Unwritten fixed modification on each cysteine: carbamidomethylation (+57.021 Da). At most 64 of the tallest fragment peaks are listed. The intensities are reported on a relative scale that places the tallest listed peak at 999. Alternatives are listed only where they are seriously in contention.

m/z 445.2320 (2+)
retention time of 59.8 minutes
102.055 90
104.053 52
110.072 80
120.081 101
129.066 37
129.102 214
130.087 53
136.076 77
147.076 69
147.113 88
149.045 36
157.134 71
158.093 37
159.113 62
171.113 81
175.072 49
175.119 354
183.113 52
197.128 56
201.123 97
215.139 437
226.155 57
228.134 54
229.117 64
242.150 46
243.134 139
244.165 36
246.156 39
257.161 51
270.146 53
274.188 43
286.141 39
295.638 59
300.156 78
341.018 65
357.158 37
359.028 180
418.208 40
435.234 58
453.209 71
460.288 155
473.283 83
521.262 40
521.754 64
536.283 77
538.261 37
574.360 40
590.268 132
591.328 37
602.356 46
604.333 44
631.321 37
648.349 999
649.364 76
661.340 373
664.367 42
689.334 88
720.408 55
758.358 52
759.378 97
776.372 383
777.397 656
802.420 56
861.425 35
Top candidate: IDGMNIAR
Posterior probability: 99%
PTMs: none
Calculated monoisotopic mass: 888.4487 Da
Mass error: +0.8 ppm
Matched intensity: 23%
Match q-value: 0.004
Measured neutral mass: 888.449 Da
Termini: one end was not made by the enzyme
Peak assignments:
mz,ion
104.053,M immonium
158.093,y1-NH3
175.119,y1
201.123,a2
229.117,b2
246.156,y2
286.141,b3
473.283,y4
604.333,y5
661.340,y6
758.358,y7-H2O
776.372,y7

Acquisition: The material is from Dreissena rostriformis bugensis. Digestive gland lysed in urea/thiourea/CHAPS buffer, sonicated, reduced, alkylated and trypsin-digested in solution; nano-LC on PepMap C18 (50 cm) with 170 min gradient; Q Exactive HF-X data-dependent acquisition, top 15. Experimental condition: material: digestive gland. Proteins were subjected to digestion with trypsin. The instrument used was Q Exactive HF-X.